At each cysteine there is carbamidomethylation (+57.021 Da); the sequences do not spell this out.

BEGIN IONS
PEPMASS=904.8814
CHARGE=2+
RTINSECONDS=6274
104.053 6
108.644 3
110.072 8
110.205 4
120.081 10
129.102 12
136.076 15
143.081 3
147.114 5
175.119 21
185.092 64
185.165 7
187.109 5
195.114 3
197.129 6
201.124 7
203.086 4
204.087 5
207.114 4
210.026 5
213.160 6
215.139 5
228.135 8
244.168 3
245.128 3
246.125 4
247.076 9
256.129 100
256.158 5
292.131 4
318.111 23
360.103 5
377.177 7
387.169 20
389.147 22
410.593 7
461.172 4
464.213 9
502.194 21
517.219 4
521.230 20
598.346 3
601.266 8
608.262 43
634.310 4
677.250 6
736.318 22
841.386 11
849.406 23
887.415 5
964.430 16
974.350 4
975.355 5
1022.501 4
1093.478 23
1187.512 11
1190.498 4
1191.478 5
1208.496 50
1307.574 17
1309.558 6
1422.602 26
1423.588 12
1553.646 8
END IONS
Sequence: (ac)-AAAMDVDEDLQSGSSDR
Probability correct: 0.99
Modifications: acetylation on the N-terminus
Elemental formula: C70H113N21O33S
Calculated monoisotopic mass: 1807.7530 Da
Cleavages seen: 14 of 16
Observed mass: 1807.748 Da
Order taken from the database: A1-A2, S15-D16
Peak assignments:
256.129 → b3
185.092 → b2
1208.496 → y11
608.262 → y6
1422.602 → y13
1093.478 → y10
318.111 → int. AMD
849.406 → y8
389.147 → int. AAMD
736.318 → y7
502.194 → b5
175.119 → y1
387.169 → b4
521.230 → y5
1307.574 → y12
964.430 → y9
464.213 → y4
247.076 → int. MD
228.135 → a3
601.266 → b6
1553.646 → y14
377.177 → y3
104.053 → M immonium
360.103 → int. DED
1191.478 → y11-NH3
1190.498 → y11-H2O
461.172 → int. MDVD
203.086 → int. AM
143.081 → int. AA

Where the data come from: Species of origin: Dreissena rostriformis bugensis. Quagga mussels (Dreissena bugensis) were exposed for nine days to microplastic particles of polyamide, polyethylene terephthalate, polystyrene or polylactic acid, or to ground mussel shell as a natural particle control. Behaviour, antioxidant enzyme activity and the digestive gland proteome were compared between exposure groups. Recorded for this sample: material: digestive gland. The digesting enzyme was trypsin. Measured on Q Exactive HF-X.